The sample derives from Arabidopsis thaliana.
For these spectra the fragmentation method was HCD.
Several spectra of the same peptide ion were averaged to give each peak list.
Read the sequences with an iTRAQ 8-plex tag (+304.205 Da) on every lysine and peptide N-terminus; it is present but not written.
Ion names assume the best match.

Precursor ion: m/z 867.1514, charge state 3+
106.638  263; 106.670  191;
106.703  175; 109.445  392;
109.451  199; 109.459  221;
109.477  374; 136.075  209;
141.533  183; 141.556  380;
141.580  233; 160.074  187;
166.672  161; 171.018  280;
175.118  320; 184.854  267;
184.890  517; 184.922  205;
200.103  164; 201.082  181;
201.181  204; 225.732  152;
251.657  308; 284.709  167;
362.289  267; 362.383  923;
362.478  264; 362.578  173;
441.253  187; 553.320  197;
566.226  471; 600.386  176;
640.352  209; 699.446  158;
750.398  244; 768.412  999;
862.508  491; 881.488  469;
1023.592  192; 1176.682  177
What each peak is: b(4)+ 768.412, y(7)+ 862.508, b(5)+ 881.488, y(1)+ 175.118, b(4)-H2O+ 750.398, Y immonium 136.075, b(3)+ 640.352, b(2)+ 553.320, b(7)+ 1023.592, y(10)+ 1176.682, y(5)+ 600.386, y(6)+ 699.446
Potential peptides: {"TFSQLAAETGLTNVYVAQLLR": 0.99}
Molecular formula: C110[13C]7H191N30[15N]O35 | Monoisotopic mass: 2598.4324 Da | Cleavages seen: 10 of 20 | Protein match: Cyanate hydratase (CYN, O22683) | Species: Arabidopsis thaliana | Stretches of unproven order: T1-F2, E8-L11, T12-V14, A17-L20